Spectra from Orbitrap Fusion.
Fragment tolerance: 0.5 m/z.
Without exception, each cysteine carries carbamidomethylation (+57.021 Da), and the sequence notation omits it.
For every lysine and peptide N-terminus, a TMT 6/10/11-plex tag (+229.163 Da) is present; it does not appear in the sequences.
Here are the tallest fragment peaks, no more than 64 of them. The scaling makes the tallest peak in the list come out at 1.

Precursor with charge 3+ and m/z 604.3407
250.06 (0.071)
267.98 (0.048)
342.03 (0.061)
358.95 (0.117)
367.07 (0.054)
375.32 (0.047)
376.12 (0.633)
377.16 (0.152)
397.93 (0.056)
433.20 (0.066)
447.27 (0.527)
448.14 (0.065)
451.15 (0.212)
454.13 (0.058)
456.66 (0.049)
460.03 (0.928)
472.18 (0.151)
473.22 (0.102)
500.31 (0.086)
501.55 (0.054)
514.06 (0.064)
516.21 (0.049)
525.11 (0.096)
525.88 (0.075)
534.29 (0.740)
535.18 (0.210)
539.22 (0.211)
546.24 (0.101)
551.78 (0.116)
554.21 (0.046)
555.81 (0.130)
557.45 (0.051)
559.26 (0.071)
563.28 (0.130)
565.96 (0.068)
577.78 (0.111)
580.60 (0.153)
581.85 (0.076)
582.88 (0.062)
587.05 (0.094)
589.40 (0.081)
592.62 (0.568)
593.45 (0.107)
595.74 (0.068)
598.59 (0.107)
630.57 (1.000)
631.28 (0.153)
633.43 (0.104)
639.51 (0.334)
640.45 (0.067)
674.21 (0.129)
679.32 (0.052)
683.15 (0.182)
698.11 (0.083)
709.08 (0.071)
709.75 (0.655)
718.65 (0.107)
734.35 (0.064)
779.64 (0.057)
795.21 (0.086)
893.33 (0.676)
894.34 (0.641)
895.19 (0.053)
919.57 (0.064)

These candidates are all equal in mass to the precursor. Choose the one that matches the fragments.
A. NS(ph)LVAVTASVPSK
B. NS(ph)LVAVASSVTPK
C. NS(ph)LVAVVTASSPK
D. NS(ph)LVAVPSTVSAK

D, i.e. NS(ph)LVAVPSTVSAK.

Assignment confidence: firm, 98%
Peak assignments:
  376.12 y_1
  377.16 y_1 13C
  447.27 y_2
  448.14 y_2 13C
  460.03 y_7++
  500.31 y_8-H2O++
  516.21 y_3-H2O
  534.29 y_3
  535.18 y_3 13C
  539.22 b_8++
  598.59 precursor-H2O+++
  630.57 b_10-H2O++
  633.43 y_4
  639.51 b_10++
  683.15 b_11++
  718.65 b_12++
  893.33 b_6